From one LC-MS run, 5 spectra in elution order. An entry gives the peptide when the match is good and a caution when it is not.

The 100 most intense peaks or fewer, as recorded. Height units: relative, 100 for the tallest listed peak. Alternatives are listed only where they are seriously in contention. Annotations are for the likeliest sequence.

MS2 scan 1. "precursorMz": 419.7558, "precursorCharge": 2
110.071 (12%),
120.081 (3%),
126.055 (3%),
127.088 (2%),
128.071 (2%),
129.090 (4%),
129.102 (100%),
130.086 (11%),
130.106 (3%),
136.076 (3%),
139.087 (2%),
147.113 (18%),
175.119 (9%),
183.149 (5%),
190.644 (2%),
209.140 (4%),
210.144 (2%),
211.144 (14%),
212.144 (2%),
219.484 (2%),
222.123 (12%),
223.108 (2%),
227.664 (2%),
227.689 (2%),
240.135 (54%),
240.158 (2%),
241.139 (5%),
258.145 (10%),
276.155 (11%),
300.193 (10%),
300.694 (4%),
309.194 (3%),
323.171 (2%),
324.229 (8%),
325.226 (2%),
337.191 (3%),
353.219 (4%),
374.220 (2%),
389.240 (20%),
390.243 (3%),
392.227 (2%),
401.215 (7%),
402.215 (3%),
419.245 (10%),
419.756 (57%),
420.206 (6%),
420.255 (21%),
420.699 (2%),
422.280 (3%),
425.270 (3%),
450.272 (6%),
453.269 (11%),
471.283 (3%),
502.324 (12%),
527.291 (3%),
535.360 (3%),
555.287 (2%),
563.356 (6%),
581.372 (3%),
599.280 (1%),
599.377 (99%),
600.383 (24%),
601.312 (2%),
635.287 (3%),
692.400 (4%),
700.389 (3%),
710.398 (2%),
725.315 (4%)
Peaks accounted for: no assignments
Suggested sequence: no confident match

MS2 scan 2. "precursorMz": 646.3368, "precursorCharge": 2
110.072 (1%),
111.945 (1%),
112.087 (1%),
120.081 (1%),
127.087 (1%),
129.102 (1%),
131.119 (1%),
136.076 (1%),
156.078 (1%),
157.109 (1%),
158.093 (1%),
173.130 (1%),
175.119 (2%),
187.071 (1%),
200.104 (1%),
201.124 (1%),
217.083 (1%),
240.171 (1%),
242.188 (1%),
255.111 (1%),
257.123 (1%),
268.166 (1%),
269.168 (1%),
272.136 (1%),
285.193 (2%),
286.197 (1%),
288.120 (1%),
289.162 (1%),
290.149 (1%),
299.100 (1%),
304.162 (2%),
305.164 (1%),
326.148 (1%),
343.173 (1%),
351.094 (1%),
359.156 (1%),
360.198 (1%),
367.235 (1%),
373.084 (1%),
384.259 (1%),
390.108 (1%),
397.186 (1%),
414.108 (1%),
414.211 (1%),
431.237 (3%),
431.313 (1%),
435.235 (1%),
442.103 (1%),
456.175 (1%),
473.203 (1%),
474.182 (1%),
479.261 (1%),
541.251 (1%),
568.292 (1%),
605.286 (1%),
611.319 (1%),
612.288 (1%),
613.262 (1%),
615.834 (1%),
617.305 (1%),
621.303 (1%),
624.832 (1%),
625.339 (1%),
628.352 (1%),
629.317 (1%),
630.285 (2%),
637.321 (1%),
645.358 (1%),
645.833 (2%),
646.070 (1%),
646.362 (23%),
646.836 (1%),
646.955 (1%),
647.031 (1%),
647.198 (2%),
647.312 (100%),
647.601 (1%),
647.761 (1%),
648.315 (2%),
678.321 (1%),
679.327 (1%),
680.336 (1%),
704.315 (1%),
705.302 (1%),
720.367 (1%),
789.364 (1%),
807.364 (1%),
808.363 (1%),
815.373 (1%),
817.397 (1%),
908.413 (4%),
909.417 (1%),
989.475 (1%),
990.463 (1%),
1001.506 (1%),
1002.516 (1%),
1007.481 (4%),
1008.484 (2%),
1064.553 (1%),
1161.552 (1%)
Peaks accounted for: no assignments
Suggested sequence: unknown

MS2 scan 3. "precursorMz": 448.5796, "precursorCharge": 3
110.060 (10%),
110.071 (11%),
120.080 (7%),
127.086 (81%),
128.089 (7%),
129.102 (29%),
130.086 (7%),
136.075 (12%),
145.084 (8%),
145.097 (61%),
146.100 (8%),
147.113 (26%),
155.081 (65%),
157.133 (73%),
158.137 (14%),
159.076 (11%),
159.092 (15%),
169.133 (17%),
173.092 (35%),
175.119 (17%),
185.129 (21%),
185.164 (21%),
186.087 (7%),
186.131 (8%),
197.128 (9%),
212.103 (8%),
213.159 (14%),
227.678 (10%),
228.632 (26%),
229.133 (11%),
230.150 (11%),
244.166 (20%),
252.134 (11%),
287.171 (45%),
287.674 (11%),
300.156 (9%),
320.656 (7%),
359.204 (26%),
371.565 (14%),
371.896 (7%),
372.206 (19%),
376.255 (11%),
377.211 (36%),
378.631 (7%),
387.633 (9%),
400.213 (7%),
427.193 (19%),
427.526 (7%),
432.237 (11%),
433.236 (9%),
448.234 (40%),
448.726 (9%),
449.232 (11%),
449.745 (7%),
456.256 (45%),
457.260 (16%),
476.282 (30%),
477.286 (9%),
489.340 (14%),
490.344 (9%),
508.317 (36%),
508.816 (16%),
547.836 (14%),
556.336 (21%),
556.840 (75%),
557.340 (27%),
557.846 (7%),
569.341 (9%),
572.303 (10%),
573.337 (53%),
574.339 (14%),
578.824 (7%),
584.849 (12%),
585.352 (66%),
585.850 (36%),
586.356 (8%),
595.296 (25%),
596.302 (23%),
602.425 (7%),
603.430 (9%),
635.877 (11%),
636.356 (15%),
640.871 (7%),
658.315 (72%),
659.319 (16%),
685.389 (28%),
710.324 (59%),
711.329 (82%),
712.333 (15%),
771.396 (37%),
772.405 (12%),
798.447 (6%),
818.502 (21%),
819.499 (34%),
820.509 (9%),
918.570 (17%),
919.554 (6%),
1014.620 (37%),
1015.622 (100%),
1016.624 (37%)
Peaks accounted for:
* 175.119 = y1
* 377.211 = y3
* 476.282 = y4
* 573.337 = y5
* 287.171 = y5++
* 159.076 = b2
* 658.315 = b6
* 771.396 = b7
* 359.204 = y3-H2O
* 320.656 = b6-H2O++
* 287.674 = y5++ iso1
* 477.286 = y4 iso1
* 574.339 = y5 iso1
* 659.319 = b6 iso1
* 772.405 = b7 iso1
Suggested sequence: GTDRLDLPVTTR 85%

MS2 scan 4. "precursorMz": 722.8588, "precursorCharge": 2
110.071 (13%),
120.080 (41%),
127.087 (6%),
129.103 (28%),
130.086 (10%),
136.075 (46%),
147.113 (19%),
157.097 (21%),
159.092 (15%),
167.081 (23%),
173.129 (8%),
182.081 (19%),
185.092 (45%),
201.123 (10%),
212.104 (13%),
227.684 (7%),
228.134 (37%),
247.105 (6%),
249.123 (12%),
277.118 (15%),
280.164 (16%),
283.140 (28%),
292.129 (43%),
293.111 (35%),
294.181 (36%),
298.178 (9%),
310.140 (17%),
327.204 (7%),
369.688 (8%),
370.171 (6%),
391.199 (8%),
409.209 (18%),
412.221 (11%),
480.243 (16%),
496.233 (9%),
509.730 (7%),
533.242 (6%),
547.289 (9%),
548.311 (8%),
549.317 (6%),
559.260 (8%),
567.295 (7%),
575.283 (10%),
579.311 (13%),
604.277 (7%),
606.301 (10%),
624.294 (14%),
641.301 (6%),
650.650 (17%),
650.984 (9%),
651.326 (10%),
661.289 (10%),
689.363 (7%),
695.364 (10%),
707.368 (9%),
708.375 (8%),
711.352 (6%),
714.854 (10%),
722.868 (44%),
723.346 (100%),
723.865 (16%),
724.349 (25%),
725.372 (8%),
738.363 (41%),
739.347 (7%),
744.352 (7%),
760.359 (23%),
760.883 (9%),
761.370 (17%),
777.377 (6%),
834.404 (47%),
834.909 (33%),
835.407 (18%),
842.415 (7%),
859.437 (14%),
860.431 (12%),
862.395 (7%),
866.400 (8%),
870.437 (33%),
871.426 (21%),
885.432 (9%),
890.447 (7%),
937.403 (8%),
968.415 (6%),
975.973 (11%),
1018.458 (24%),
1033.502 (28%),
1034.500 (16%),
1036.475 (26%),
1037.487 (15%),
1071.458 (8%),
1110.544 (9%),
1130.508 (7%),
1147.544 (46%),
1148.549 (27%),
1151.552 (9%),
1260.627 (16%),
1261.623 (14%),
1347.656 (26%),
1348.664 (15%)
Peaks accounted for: no assignments
Suggested sequence: no peptide assigned

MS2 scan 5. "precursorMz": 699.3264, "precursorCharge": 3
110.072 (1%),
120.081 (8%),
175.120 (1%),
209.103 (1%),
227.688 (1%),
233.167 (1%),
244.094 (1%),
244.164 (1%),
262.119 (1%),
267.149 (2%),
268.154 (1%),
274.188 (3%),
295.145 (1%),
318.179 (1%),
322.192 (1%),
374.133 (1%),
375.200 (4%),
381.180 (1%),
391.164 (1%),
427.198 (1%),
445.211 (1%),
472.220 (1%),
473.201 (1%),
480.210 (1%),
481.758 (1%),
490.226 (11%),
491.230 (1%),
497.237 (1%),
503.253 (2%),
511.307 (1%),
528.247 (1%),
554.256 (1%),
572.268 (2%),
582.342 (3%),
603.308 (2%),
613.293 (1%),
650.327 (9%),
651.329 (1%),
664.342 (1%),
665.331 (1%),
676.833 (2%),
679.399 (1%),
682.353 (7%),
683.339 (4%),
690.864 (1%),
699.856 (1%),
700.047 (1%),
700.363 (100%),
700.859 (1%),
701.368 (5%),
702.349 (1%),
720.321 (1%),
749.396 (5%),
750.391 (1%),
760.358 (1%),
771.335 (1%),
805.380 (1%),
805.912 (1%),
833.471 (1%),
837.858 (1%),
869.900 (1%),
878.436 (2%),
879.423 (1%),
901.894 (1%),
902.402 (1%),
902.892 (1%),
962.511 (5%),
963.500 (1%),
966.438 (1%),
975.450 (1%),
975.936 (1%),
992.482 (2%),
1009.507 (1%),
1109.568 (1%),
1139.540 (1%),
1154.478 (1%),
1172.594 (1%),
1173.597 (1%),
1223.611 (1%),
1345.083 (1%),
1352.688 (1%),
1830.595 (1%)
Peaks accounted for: no assignments
Suggested sequence: no reliable match

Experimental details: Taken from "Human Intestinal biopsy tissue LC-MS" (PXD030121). The specimen is from Homo sapiens. Biopsy ground in liquid nitrogen, TCA/acetone precipitation, urea solubilisation, reduction/alkylation, trypsin digestion; EASY-nLC 1200 nanoflow LC, Orbitrap Exploris 480, label-free. Sample conditions: material: colon biopsy tissue; clinical group: severe ulcerative colitis; treatment: none (no infliximab history). Protease for the digest: trypsin. MS2 spectra: HCD, acquired on Orbitrap Exploris 480.